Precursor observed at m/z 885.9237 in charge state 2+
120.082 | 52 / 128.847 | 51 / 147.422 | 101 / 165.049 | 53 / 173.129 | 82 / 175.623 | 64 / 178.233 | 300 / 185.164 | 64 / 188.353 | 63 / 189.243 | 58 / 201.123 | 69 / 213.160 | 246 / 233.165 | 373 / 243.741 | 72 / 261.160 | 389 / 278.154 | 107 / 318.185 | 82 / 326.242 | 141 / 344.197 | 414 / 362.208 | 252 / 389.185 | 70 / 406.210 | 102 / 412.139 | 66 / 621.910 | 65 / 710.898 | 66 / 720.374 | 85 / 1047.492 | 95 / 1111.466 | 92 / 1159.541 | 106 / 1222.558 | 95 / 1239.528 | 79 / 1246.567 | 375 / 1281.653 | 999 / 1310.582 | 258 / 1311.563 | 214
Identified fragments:
- y2 +MK, 278.154
- y3 +Q, 406.210
- y6 +NSI, 720.374
- y9 +M[Oxidation]ED, 1111.466
- y10 +Q, 1239.528
- y11 +A, 1310.582
- b2 +IF, 261.160
- b3 +T, 362.208
- y3-NH3, 389.185
- b3-H2O, 344.197
- a2, 233.165
- imm. F, 120.082
Suggested sequence: IFTVAQM[Oxidation]EDNSIQMK
Confidence in the match: 99%
Modified residues: oxidation on M7; Precursor error: +0.0 ppm; Share of listed intensity explained: 39%; Cleavages seen: 8 of 14; Residues the ladder does not order: I1-F2, M7-D9, N10-I12, M14-K15

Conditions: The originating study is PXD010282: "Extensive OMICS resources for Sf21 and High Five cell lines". Species in the dataset: Spodoptera frugiperda and Trichoplusia ni. The sample: strain: High Five; material: cells; extract: tryptic peptides, high pH reversed-phase prefractionated; method: MaxQuant Andromeda peak list, HCD FTMS. The peptides come from proteins digested with trypsin. Note that fragments of known charge are reported as if singly charged.